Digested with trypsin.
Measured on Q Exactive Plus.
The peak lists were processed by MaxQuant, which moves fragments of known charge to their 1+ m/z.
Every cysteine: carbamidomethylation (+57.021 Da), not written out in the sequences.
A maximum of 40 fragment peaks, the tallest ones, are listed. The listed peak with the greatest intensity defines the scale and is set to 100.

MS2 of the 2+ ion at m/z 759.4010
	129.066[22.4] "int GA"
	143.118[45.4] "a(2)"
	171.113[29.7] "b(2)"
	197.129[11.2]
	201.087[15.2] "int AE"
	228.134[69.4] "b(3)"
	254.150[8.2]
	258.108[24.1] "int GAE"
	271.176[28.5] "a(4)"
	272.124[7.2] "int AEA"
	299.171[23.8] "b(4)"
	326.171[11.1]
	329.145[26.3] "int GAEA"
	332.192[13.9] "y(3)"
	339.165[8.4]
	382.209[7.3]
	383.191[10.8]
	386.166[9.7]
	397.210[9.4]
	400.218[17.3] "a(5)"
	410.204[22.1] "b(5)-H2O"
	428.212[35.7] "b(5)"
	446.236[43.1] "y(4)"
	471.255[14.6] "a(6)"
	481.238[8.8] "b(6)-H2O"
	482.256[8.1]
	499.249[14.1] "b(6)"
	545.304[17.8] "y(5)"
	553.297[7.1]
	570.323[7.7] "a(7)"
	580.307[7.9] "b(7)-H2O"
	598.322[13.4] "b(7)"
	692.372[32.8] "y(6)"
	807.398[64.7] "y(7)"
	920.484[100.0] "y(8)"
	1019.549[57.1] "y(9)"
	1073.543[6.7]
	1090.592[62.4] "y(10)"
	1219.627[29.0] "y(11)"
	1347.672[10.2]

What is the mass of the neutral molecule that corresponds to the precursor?
Computed: 1516.787 Da. Method: (m/z − 1.00728) × 2.

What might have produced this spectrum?
GLGAEAVIDFVNNAK, 99%

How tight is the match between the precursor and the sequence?
Calculation gives m/z 759.4016, hence an error of -0.7 ppm.